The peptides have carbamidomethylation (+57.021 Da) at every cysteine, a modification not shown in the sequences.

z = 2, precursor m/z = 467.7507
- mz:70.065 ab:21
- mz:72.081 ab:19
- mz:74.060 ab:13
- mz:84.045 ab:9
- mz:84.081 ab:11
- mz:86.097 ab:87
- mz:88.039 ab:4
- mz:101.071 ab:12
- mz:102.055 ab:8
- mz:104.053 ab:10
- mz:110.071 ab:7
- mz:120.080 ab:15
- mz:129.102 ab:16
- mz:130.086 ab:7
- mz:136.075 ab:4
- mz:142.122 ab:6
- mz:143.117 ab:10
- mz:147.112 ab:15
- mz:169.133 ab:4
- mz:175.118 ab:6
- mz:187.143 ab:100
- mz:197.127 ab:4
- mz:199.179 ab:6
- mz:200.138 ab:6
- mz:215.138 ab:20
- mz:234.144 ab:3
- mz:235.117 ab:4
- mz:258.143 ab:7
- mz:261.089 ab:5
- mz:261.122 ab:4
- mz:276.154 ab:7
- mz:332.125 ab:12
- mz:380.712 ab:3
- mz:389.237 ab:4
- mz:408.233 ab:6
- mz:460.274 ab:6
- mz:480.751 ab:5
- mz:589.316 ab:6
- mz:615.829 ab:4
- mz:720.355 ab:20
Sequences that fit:
* TLMEALEK | 99%
Molecular formula: C40H71N9O14S | Calculated mass: 933.4841 Da | Precursor mass error: +2.9 ppm | Backbone bonds with an ion: 6 of 7 | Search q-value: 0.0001 | From protein: 15-hydroxyprostaglandin dehydrogenase [NAD(+)] (zgc:56585, A0A671YDM0) | Residues: 105-112 | Neutral mass: 933.487 Da | Residues whose order the peaks leave open: T1-L2
Peak annotations: 74.060 a1; 84.045 E-H2O immonium; 84.081 K-NH3 immonium; 86.097 L/I immonium; 102.055 E immonium; 104.053 M immonium; 129.102 y1-H2O; 130.086 y1-NH3; 147.112 y1; 187.143 a2; 197.127 b2-H2O; 215.138 b2; 258.143 y2-H2O; 261.089 int(ME); 276.154 y2; 332.125 int(MEA); 389.237 y3; 460.274 y4; 589.316 y5; 720.355 y6

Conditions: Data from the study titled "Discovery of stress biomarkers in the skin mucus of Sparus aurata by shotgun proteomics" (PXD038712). Organism(s): Sparus aurata. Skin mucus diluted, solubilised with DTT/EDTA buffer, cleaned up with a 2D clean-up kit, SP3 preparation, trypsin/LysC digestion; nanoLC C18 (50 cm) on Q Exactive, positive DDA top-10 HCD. Experimental condition: material: skin mucus; treatment: hypoxia. The peptides result from digestion with trypsin. The instrument used was Q Exactive.